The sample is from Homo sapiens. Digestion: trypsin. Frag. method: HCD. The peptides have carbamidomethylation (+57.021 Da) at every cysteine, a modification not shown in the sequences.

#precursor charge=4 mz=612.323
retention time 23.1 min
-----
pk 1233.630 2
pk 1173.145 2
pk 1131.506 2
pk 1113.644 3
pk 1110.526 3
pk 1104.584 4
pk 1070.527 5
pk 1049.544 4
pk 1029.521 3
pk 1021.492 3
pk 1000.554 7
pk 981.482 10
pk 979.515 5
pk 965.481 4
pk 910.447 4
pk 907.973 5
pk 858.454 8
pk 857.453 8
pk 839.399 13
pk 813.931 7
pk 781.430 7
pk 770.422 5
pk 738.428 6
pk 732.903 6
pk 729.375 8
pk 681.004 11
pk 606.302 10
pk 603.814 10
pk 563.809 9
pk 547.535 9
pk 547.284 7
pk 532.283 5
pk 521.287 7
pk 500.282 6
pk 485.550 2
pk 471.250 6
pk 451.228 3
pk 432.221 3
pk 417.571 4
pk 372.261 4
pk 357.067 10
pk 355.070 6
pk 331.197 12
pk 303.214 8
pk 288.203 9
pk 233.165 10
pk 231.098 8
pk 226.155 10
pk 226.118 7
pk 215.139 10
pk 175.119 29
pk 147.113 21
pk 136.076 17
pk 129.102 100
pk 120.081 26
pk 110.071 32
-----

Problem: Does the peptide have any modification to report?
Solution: None to report.

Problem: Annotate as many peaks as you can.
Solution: y1 +R (175.119), y3 +QE (432.221), y8 (1000.554), y9 +L (1113.644), y10+++ +H (417.571), y13++ +STT (770.422), y14++ +S (813.931), y15++ +S (857.453), y16++ +T (907.973), y17++ +D (965.481), y18++ +Q (1029.521), y19+++ +K (729.375), y19++++ (547.284), b4-NH3 (500.282), a2 (233.165), H immonium (110.071), F immonium (120.081), y19++++ iso1 (547.535)

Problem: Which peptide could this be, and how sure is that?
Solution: LFKQDTSSSTTHLAQQLKQER (confident)